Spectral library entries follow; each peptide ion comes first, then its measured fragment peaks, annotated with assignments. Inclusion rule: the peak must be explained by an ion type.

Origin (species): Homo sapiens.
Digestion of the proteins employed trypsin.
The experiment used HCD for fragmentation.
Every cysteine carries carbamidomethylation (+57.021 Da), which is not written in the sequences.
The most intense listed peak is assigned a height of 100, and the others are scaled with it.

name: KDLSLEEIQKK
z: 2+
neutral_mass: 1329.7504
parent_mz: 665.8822
ions:
  101.108: 10.5  # a1
  129.103: 100.0  # y1-H2O
  130.086: 14.4  # y1-NH3
  147.113: 16.3  # y1
  226.119: 16.2  # b2-H2O
  227.103: 12.9  # b2-NH3
  244.129: 16.9  # b2
  275.209: 15.0  # y2
  339.203: 8.1  # b3-H2O
  357.214: 11.0  # b3
  385.255: 8.5  # y3-H2O
  386.238: 9.1  # y3-NH3
  459.208: 10.6  # SLEE internal
  516.353: 8.3  # y4
  645.394: 8.9  # y5
  774.433: 9.8  # y6
  815.416: 10.4  # b7
  887.516: 9.3  # y7
  974.550: 14.4  # y8
  1087.637: 11.6  # y9
  1202.664: 10.5  # y10
ID confidence: very high